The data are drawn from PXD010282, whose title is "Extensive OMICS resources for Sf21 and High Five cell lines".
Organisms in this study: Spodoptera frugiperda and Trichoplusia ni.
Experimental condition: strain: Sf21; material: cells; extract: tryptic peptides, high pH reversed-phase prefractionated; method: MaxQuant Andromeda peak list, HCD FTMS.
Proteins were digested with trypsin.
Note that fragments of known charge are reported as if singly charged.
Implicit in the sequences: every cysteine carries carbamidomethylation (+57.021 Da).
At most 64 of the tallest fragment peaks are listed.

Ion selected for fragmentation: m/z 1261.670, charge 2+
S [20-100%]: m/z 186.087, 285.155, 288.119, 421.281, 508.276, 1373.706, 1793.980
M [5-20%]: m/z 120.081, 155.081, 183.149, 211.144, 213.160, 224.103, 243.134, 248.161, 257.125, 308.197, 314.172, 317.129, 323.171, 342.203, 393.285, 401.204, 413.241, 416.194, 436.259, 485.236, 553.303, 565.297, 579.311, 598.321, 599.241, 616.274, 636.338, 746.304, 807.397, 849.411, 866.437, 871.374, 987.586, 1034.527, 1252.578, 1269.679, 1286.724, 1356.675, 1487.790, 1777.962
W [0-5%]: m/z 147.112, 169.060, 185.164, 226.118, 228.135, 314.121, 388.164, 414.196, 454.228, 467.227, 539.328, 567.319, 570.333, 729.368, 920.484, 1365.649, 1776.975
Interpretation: GQVIEAMPPILPLENINNAPYTK
Reliability: 0.99
Molecular formula: C114H184N28O34S | Backbone bonds with an ion: 12 of 22 | Order taken from the database: G1-Q2, I4-A6, P8-L11, P12-E14, P20-Y21
Labelled peaks: 147.112 (y(1) +K), 248.161 (y(2) +T), 508.276 (y(4) +PY), 579.311 (y(5) +A), 807.397 (y(7) +NN), 920.484 (y(8) +I), 1034.527 (y(9) +N), 1373.706 (y(12) +PLE), 1793.980 (y(16)), 186.087 (b(2) +GQ), 285.155 (b(3) +V), 598.321 (b(6) +IEA), 1356.675 (y(12)-NH3), 169.060 (b(2)-NH3), 183.149 (int PI-CO), 185.164 (int VI-CO), 211.144 (int PI), 213.160 (int VI), 228.135 (int QV), 243.134 (int IE), 308.197 (int PPI), 314.172 (int IEA), 342.203 (int VIE), 413.241 (int VIEA), 421.281 (int PPIL), 454.228 (int PLEN)